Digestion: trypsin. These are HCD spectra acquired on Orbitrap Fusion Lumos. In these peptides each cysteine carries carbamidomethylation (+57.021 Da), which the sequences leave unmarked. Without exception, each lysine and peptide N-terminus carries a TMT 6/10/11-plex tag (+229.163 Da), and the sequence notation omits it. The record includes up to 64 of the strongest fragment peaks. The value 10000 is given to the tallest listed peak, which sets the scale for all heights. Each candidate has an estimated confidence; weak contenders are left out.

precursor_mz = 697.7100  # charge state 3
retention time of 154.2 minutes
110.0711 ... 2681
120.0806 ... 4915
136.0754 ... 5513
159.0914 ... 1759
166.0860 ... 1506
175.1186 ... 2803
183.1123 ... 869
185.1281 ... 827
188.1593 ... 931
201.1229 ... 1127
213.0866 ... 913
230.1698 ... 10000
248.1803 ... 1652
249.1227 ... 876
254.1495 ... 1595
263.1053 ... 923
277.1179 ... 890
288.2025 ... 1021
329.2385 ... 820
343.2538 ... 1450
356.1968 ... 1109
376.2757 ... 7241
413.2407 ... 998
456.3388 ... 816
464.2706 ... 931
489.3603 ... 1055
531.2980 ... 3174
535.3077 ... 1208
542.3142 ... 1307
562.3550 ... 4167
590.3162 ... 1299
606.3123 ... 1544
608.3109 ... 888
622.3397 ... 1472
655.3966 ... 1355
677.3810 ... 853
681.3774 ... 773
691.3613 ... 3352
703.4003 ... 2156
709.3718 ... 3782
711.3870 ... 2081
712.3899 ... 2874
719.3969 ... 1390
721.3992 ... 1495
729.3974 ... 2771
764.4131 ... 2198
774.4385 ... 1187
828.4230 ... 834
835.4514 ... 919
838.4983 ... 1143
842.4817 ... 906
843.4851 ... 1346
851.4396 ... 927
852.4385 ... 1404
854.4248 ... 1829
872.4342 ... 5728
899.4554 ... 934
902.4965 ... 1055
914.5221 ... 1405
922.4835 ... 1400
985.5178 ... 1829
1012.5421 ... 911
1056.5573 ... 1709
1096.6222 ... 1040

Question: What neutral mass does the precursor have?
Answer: 2090.108 Da, from (m/z − 1.00728) × 3.

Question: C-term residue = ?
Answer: It is lysine (K).

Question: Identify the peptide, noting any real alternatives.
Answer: YAASSYLALSASDWK
Estimated probability: 99%

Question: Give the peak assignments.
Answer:
- immonium Y, 136.0754
- immonium W, 159.0914
- cleaved tag, 230.1698
- y1, 376.2757
- b2, 464.2706
- b3, 535.3077
- y2, 562.3550
- b4, 622.3397
- y3, 677.3810
- a5, 681.3774
- b5-H2O, 691.3613
- b5, 709.3718
- y4, 764.4131
- y5, 835.4514
- b6-H2O, 854.4248
- b6, 872.4342
- y6, 922.4835
- b7, 985.5178
- b8, 1056.5573